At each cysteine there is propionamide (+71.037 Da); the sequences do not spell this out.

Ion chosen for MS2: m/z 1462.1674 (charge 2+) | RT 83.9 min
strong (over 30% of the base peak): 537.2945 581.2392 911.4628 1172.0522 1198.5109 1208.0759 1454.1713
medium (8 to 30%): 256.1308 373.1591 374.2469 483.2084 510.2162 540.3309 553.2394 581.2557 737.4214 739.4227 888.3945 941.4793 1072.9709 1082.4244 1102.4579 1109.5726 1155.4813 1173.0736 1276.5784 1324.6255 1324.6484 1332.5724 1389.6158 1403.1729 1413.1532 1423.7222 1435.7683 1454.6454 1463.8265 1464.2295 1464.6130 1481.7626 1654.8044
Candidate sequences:
#1 TCAYAPSGNYVACGGLDNICSIYNLK (90%)
Elemental formula: C126H195N33O41S3 | Calculated mass: 2922.3350 Da | Precursor mass error: -5.1 ppm | Bonds covered: 9 of 25 | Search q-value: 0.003 | Precursor neutral mass: 2922.320 Da | Residues whose order the peaks leave open: T1-C2, A3-A5, P6-V11, C13-G14, G15-I19, S21-I22, N24-K26
Matched peaks: y3 = 374.2469, y4 = 537.2945, y6 = 737.4214, y7 = 911.4628, y12 = 1423.7222, y14 = 1654.8044, y21²⁺ = 1172.0522, y24²⁺ = 1324.6255, b5 = 581.2392, b11 = 1198.5109, b10-NH3 = 1082.4244, a5 = 553.2394, internal APS = 256.1308

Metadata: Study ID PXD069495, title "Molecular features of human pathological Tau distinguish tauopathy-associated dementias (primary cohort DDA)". The origin of the sample is Homo sapiens. Recorded for this sample: material: cerebral cortex; clinical group: chronic traumatic encephalopathy; extract: sarkosyl-insoluble fraction. Protease used: trypsin. Tandem mass spectra were obtained on timsTOF Pro.